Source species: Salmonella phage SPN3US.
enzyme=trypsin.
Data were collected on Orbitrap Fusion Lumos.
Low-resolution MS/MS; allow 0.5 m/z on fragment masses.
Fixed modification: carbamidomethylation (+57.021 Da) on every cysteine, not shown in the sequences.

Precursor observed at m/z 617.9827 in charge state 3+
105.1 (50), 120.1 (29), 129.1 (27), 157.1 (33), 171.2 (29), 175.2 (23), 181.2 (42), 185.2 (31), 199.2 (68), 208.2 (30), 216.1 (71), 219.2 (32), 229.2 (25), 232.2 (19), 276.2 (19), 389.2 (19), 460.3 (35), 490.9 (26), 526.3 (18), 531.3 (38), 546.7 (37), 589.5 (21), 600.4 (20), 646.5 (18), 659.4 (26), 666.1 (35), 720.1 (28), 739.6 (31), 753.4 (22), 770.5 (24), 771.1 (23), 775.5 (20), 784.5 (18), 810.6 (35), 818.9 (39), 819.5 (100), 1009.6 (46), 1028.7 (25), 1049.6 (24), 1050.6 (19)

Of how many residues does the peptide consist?
Number of residues: 16.

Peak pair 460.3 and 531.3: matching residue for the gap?
The spacing of 71.0 matches alanine (A), whose residue mass is 71.0.

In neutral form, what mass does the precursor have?
Result 1850.926 Da; calc: (m/z − 1.00728) × 3.

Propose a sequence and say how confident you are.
{"SQPTFNKDQFQAALTR": "firm, 99%"}

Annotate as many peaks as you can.
imm. F = 120.1 | y1-H2O or b3^2+ = 157.1 | y1 = 175.2 | b2 = 216.1 | y2 = 276.2 | y3 = 389.2 | y4 = 460.3 | y5 = 531.3 | y14^3+ = 546.7 | y10^2+ = 589.5 | y11^2+ = 646.5 | y6 = 659.4 | y12^2+ = 720.1 | y13^2+ = 770.5 | a7 = 775.5 | y14^2+ = 818.9 | y9 = 1049.6 | y9 13C = 1050.6

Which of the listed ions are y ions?
y1, y2, y3, y4, y5, y6, y9, y10, y11, y12, y13 and y14.

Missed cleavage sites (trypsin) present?
Missed sites: 1, after K7.